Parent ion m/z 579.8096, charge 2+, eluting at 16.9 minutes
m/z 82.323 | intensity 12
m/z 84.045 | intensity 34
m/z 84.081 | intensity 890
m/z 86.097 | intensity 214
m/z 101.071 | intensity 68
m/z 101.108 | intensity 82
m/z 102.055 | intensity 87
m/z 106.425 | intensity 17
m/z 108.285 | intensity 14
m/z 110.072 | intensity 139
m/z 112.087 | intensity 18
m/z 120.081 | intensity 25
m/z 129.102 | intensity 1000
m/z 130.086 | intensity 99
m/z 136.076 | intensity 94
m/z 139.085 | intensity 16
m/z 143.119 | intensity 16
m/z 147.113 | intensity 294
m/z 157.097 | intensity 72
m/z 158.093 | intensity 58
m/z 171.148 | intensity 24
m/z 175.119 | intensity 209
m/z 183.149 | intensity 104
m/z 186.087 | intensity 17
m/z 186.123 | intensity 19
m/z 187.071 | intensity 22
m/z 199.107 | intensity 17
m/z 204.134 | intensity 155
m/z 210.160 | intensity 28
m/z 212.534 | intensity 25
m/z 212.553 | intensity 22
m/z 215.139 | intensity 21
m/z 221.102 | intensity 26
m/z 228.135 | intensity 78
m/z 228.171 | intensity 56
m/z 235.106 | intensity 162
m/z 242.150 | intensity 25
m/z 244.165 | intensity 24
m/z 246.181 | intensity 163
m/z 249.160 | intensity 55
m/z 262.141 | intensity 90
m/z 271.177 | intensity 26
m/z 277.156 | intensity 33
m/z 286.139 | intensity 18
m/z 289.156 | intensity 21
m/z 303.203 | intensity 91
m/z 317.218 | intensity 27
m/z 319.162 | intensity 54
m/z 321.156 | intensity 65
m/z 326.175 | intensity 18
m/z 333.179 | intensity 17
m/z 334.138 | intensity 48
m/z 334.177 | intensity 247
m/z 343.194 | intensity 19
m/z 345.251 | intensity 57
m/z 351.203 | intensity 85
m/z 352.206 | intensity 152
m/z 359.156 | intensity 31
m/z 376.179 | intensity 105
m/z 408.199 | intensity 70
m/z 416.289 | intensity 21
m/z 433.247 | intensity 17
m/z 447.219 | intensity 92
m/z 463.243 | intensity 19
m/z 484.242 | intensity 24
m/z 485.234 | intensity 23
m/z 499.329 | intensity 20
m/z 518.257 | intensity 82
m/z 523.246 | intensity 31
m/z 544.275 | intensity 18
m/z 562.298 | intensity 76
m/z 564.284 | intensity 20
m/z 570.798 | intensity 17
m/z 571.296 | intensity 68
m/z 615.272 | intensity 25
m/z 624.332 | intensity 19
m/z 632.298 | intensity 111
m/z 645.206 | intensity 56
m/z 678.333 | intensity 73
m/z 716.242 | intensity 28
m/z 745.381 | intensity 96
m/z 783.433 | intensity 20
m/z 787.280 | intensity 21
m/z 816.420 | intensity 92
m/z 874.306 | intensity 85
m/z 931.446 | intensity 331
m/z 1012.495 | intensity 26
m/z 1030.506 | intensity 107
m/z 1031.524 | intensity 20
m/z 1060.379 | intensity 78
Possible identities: {"KVDALNAANDK": "very high, 99%"}
Monoisotopic mass: 1157.6041 Da
Share of listed intensity explained: 54%
Backbone bonds with an ion: 10 of 10
Order not fixed by the main ion series: none
Peak identities: [(84.081, "immonium K-NH3"), (86.097, "immonium L/I"), (101.108, "a1"), (129.102, "y1-H2O"), (130.086, "y1-NH3"), (147.113, "y1"), (210.160, "b2-H2O"), (228.171, "b2"), (262.141, "y2"), (286.139, "VDA internal"), (326.175, "b3-NH3"), (343.194, "b3"), (359.156, "y3-NH3"), (376.179, "y3"), (447.219, "y4"), (518.257, "y5"), (570.798, "p-H2O^2+"), (571.296, "p-NH3^2+"), (615.272, "y6-NH3"), (624.332, "b6-NH3"), (632.298, "y6"), (745.381, "y7"), (783.433, "b8"), (816.420, "y8"), (931.446, "y9"), (1012.495, "b10"), (1030.506, "y10")]

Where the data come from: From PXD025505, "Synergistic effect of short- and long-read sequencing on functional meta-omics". Protease for the digest: trypsin. Measured on Q Exactive HF.